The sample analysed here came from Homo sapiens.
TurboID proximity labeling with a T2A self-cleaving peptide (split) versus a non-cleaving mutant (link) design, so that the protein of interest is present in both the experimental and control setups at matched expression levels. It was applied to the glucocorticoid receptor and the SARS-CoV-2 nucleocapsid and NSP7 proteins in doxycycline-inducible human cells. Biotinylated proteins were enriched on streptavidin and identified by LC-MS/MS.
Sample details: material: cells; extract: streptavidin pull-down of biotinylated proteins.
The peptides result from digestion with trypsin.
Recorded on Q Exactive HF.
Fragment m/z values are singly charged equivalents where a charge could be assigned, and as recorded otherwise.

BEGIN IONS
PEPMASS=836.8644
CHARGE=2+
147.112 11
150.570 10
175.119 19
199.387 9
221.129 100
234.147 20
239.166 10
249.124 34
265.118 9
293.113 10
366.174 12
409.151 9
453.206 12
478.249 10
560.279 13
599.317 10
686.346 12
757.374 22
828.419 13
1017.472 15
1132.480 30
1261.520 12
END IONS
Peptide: TFYEDEMASHLDSK - high
Chemical formula: C72H105N17O27S | Precursor mass error: +3.3 ppm | Matched intensity: 74% | Bond coverage: 9 of 13 | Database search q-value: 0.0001 | Protein's organism: Homo sapiens | Order taken from the database: T1-F2, E6-M7, H10-D12
Marked peaks: 147.112 -> y1 | 234.147 -> y2 | 599.317 -> y5 | 686.346 -> y6 | 757.374 -> y7 | 1017.472 -> y9 | 1132.480 -> y10 | 1261.520 -> y11 | 249.124 -> b2 | 221.129 -> a2 | 265.118 -> int. YE-CO | 293.113 -> int. YE | 453.206 -> int. SHLD